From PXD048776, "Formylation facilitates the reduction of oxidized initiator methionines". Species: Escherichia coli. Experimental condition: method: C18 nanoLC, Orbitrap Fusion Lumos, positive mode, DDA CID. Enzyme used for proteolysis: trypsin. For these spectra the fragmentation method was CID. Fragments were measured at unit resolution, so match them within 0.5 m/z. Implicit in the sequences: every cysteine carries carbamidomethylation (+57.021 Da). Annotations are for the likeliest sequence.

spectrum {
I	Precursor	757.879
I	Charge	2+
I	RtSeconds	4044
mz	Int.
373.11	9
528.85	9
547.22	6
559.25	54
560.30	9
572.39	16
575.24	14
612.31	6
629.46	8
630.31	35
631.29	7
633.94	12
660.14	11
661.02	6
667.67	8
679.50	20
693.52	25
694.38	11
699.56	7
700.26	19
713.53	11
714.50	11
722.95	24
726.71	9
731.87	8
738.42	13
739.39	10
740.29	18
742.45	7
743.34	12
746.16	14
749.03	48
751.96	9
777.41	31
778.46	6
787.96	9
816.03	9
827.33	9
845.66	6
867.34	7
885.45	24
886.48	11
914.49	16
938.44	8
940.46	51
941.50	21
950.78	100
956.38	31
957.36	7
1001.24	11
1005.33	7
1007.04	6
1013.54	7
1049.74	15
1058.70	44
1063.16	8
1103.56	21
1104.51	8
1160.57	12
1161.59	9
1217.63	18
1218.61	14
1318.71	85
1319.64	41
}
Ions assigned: a6 = 547.22 | y5 = 559.25 | y5 iso1 = 560.30 | b6 = 575.24 | y6-H2O = 612.31 | y6 = 630.31 | y6 iso1 = 631.29 | b7 = 738.42 | prec-H2O(2+) = 749.03 | y7 = 777.41 | y7 iso1 = 778.46 | b8-H2O = 867.34 | b8 = 885.45 | b8 iso1 = 886.48 | b9-H2O = 938.44 | y8 = 940.46 | y8 iso1 = 941.50 | b9 = 956.38 | b9 iso1 = 957.36 | y9 = 1103.56 | y9 iso1 = 1104.51 | y10 = 1160.57 | y10 iso1 = 1161.59 | y11 = 1217.63 | y11 iso1 = 1218.61 | y12 = 1318.71 | y12 iso1 = 1319.64
Leading candidate: PVTGGYYFAPSLDK [firm]
PTMs: none
Calculated monoisotopic mass: 1513.7453 Da
Cleavages seen: 8 of 13
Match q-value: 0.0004
Observed mass: 1513.743 Da
Residues the ladder does not order: P1-V2, P10-K14